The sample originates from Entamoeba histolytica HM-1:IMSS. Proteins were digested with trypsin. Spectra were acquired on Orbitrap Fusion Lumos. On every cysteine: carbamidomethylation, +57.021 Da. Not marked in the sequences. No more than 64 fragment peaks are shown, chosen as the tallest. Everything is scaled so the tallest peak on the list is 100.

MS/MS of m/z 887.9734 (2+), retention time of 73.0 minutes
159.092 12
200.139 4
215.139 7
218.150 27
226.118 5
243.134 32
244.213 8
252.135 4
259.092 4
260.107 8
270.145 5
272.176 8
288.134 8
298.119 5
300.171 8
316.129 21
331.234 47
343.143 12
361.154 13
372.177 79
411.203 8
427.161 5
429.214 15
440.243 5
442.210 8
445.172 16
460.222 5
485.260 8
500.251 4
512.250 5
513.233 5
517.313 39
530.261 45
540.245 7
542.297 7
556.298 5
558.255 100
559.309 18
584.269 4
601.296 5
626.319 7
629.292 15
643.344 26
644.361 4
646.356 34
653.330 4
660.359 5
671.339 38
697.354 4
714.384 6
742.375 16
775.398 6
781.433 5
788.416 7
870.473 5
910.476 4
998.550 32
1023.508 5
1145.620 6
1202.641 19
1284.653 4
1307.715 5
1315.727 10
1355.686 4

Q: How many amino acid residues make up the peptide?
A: 17 residues long.

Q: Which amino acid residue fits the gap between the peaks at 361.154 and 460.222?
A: The peaks are 99.068 apart, matching valine (V) with residue mass 99.068.

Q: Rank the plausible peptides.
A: VCTVIGFPLGATPSEVK (firm)

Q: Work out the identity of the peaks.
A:
* 260.11 = b2
* 343.14 = b3-H2O
* 361.15 = b3
* 442.21 = b4-H2O
* 460.22 = b4
* 559.31 = y5
* 660.36 = y6
* 788.42 = y8
* 998.55 = y10
* 1145.62 = y11
* 1202.64 = y12
* 1315.73 = y13

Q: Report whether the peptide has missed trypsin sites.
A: There are none.

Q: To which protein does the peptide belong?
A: deoxyribose-phosphate aldolase (EHI_121800, C4M5C6), residues 60 to 76.

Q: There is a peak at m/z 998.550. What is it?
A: Identity of m/z 998.550: y10 - the last 10 residues (PLGATPSEVK), charge 1+.